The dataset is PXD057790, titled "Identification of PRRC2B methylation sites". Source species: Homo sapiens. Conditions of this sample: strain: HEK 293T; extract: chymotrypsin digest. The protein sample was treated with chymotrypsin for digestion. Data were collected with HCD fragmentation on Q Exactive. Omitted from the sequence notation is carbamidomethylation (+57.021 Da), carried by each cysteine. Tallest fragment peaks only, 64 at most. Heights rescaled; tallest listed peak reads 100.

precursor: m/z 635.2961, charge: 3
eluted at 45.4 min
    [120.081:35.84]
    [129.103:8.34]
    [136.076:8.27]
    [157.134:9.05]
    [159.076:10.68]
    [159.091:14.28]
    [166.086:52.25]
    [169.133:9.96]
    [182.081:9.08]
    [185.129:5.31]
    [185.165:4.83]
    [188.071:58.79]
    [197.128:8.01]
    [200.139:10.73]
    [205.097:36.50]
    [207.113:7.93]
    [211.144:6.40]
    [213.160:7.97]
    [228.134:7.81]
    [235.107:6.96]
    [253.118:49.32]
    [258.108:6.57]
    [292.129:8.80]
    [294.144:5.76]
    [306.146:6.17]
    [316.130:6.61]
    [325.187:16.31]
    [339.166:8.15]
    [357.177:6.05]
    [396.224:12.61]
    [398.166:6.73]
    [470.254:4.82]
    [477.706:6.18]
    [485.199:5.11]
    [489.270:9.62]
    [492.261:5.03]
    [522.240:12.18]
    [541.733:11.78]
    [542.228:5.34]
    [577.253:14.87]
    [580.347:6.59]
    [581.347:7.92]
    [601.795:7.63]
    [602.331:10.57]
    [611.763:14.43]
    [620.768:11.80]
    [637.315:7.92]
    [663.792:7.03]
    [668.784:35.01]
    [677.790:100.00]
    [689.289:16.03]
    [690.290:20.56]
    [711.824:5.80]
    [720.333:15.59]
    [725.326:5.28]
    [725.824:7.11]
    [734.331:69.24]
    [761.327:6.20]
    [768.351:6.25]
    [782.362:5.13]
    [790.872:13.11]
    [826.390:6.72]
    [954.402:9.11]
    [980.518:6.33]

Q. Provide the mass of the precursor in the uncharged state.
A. The calculation (m/z − 1.00728) × 3 returns 1902.866 Da.

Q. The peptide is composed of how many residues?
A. Its length is 18 residues.

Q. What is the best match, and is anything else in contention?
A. SSQHRGDADQASNILASF
P(correct): 0.90

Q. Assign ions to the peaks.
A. 166.086 y1; 253.118 y2; 954.402 b9; 477.706 b9²⁺; 541.733 b10²⁺; 577.253 b11²⁺; 620.768 b12²⁺; 677.790 b13²⁺; 734.331 b14²⁺; 790.872 b15²⁺; 826.390 b16²⁺; 235.107 y2-H2O; 306.146 y3-H2O; 611.763 b12-H2O²⁺; 668.784 b13-H2O²⁺; 725.326 b14-H2O²⁺; 725.824 b14-NH3²⁺; 782.362 b15-NH3²⁺; 157.134 LA-CO internal; 159.076 AS internal; 185.129 LA internal; 200.139 NI-CO internal; 228.134 NI internal; 120.081 imm(F)

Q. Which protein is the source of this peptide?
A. Matrin-3 (MATR3, P43243), residues 98 to 115.